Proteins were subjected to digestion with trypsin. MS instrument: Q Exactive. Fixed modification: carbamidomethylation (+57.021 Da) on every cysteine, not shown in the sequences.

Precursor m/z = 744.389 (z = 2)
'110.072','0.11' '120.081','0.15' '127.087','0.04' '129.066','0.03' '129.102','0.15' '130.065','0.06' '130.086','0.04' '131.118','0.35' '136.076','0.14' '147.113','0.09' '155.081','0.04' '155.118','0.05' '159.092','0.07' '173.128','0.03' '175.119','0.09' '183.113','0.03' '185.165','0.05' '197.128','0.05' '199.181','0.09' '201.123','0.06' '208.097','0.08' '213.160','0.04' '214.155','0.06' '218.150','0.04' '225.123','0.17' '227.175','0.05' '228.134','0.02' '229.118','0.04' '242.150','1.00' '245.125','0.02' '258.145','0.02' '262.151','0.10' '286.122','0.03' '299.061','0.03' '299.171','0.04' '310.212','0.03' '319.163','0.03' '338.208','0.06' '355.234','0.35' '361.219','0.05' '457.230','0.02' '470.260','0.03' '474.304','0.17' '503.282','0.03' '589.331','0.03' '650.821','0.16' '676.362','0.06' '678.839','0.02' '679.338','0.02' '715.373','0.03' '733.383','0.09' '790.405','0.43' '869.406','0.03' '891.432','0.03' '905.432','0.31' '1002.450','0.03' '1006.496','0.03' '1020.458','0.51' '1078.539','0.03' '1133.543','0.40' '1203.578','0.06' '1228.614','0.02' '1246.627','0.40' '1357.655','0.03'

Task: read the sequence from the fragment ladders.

Precursor: m/z 744.389; charge: 2+; neutral mass: 1486.763 Da.

For the y series, read from the C-terminus and start from water plus a proton (19.018):
y1 175.119: +156.101 = R
y2 262.151: +87.032 = S
y3 361.219: +99.068 = V
y4 474.304: +113.085 = L/I
y5 589.331: +115.027 = D
y6 676.362: +87.031 = S
y7 733.383: +57.021 = G
y8 790.405: +57.022 = G
y9 905.432: +115.027 = D
y10 1020.458: +115.026 = D
y11 1133.543: +113.085 = L/I
y12 1246.627: +113.084 = L/I
Taking the last y ion from MH+ leaves 241.14 = a mass that would fit L/I + Q

Starting from a proton (1.007), the b series reads from the N-terminus:
b2 242.150: +241.143 = a mass that would fit L/I + Q
b3 355.234: +113.084 = L/I

From these steps alone: [241.143 Da]LLDDGGSDLVSR. Read L as L or I.

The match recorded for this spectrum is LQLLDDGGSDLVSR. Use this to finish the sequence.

Gap 241.143 -> LQ (241.143)
Total: 1486.763 Da calculated, 1486.763 Da from the precursor.

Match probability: 99%
Identified fragments:
175.119	y1
185.165	LV-CO internal
199.181	LL-CO internal
201.123	LD-CO internal
213.160	LV internal
214.155	a2
225.123	b2-NH3
227.175	LL internal
229.118	LD internal
242.150	b2
245.125	y2-NH3
262.151	y2
338.208	b3-NH3
355.234	b3
361.219	y3
457.230	LLDD internal
470.260	QLLD internal
474.304	y4
589.331	y5
676.362	y6
678.839	y13-H2O 2+
679.338	y13-NH3 2+
715.373	y7-H2O
733.383	y7
790.405	y8
905.432	y9
1002.450	y10-H2O
1020.458	y10
1133.543	y11
1228.614	y12-H2O
1246.627	y12
1357.655	y13-NH3